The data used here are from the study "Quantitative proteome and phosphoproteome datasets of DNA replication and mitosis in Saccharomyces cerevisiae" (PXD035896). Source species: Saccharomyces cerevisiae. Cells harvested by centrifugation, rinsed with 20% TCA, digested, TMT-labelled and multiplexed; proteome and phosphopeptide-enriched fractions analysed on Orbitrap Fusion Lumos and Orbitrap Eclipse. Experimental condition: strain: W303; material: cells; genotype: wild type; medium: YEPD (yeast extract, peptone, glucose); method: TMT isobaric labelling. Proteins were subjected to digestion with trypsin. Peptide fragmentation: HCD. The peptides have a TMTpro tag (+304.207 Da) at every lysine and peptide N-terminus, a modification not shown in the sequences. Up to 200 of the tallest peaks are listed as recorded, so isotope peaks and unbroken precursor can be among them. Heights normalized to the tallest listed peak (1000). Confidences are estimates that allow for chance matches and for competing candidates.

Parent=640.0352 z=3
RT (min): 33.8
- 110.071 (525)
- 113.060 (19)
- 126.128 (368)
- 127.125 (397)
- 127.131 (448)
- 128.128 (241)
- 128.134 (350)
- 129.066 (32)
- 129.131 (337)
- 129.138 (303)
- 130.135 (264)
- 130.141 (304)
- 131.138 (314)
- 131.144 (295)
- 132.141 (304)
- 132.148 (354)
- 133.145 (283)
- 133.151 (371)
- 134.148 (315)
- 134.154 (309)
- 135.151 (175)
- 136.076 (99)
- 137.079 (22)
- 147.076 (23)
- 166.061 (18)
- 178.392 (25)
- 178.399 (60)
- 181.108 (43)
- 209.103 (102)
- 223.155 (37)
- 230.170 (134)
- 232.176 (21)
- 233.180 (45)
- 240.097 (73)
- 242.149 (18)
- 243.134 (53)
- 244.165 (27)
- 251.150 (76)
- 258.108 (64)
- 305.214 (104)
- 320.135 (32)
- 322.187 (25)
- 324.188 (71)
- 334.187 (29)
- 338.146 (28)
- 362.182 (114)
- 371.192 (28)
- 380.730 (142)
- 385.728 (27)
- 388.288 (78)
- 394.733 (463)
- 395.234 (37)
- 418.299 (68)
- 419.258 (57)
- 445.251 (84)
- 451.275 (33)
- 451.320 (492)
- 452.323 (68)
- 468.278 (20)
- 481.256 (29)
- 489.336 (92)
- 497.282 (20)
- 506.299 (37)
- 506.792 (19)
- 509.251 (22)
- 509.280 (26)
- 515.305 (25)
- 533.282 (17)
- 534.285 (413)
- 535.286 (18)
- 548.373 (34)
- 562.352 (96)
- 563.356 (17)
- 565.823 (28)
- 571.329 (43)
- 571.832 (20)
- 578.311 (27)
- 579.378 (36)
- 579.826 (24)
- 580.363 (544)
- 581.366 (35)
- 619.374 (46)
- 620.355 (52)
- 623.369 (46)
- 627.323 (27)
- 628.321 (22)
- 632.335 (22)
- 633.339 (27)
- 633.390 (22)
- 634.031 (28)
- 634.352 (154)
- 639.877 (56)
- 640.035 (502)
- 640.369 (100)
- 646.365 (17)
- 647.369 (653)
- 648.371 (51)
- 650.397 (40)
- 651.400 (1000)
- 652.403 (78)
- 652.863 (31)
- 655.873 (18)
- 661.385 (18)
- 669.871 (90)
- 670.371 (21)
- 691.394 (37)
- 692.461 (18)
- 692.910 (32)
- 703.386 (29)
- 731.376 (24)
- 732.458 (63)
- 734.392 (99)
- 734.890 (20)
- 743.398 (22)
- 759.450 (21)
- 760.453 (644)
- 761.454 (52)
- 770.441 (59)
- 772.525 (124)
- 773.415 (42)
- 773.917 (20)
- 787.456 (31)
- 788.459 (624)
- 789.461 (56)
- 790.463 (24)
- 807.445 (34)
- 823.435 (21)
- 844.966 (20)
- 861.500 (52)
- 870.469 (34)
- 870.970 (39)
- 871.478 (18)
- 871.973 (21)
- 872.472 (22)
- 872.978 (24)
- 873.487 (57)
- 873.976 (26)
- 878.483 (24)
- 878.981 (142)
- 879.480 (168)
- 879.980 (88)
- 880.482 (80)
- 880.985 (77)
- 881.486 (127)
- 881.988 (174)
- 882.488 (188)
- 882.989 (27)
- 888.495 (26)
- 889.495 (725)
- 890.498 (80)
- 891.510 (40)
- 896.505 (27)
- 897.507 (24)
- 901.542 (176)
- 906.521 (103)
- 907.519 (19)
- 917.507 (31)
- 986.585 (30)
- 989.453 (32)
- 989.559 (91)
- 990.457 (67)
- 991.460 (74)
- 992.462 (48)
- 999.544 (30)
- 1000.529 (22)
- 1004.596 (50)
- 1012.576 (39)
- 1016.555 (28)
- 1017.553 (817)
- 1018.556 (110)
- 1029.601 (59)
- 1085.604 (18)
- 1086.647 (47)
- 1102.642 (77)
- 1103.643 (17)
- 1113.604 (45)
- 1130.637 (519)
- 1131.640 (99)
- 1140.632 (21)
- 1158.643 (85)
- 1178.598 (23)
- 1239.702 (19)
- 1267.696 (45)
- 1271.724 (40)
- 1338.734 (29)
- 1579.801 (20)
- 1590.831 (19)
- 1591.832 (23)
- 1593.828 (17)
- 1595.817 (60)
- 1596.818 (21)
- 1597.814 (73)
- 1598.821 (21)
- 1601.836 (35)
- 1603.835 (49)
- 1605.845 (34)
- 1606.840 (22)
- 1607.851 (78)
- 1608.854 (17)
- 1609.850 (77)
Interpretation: NDLLEQLHAEK (99%)
Modified residues: only the fixed ones
Chemical formula: C72[13C]14H142N18[15N]4O26
Matched intensity: 77%
Cleavages seen: 10 of 10
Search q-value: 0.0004
From protein: Ribose-5-phosphate isomerase (RKI1, Q12189)
Protein positions: 175-185
Protein's organism: Saccharomyces cerevisiae
Stretches of unproven order: none
Annotation: 451.320 y1+, 580.363 y2+, 651.400 y3+, 788.459 y4+, 394.733 y4++, 901.542 y5+, 451.275 y5++, 1029.601 y6+, 515.305 y6++, 1158.643 y7+, 579.826 y7++, 1271.724 y8+, 692.910 y9++, 419.258 b1+, 534.285 b2+, 647.369 b3+, 760.453 b4+, 889.495 b5+, 1017.553 b6+, 1130.637 b7+, 1267.696 b8+, 634.352 b8++, 1338.734 b9+, 669.871 b9++, 734.392 b10++, 562.352 y2-H2O+, 633.390 y3-H2O+, 770.441 y4-H2O+, 385.728 y4-H2O++, 1012.576 y6-NH3+, 506.792 y6-NH3++, 1140.632 y7-H2O+, 999.544 b6-H2O+, 1000.529 b6-NH3+, 1113.604 b7-NH3+, 619.374 a3+, 732.458 a4+, 861.500 a5+, 989.559 a6+, 1102.642 a7+, 1239.702 a8+, 634.031 precursor-H2O+++, 640.035 precursor+++, 181.108 int(HA-CO), 209.103 int(HA), 223.155 int(LH-CO), 240.097 int(EQ-H2O), 242.149 int(QL), 243.134 int(LE), 251.150 int(LH), 258.108 int(EQ), 320.135 int(HAE-H2O), 322.187 int(LHA), 338.146 int(HAE), 371.192 int(LEQ), 110.071 H immonium, 305.214 tag ion, 126.128 reporter ion, 127.125 reporter ion, 127.131 reporter ion, 128.128 reporter ion, 128.134 reporter ion, 129.131 reporter ion, 129.138 reporter ion, 130.135 reporter ion, 130.141 reporter ion, 131.138 reporter ion, 131.144 reporter ion, 132.141 reporter ion, 132.148 reporter ion, 133.145 reporter ion, 133.151 reporter ion, 134.148 reporter ion, 134.154 reporter ion, 135.151 reporter ion, 395.234 y4++ isotope, 452.323 y1+ isotope, 535.286 b2+ isotope, 563.356 y2-H2O+ isotope, 581.366 y2+ isotope, 640.369 precursor+++ isotope, 648.371 b3+ isotope, 652.403 y3+ isotope, 670.371 b9++ isotope, 734.890 b10++ isotope, 761.454 b4+ isotope, 789.461 y4+ isotope, 790.463 y4+ 2nd isotope, 890.498 b5+ isotope, 1018.556 b6+ isotope, 1103.643 a7+ isotope, 1131.640 b7+ isotope